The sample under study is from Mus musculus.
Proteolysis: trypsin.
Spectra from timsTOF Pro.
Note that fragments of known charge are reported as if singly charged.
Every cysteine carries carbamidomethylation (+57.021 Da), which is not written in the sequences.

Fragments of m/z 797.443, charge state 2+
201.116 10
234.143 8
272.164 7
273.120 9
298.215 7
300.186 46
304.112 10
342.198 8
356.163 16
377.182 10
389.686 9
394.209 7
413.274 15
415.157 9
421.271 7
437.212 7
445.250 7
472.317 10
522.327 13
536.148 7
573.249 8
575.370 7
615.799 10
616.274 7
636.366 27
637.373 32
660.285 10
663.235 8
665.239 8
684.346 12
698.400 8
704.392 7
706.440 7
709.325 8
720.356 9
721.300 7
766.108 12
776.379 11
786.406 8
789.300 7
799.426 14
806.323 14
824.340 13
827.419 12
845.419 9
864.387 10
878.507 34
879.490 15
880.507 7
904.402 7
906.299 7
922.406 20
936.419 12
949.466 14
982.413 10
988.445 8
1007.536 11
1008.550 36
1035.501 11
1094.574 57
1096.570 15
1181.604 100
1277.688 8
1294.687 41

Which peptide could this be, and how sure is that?
1) SIVLSSEEINYVIK [0.99]

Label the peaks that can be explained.
y10 1181.604 | y9 1094.574 | b3 300.186 | y11 1294.687 | y7 878.507 | y5 636.366 | b4 413.274 | y4 522.327 | b8-H2O 827.419 | y8 1007.536 | internal NYV 377.182 | internal SSE 304.112 | b8 845.419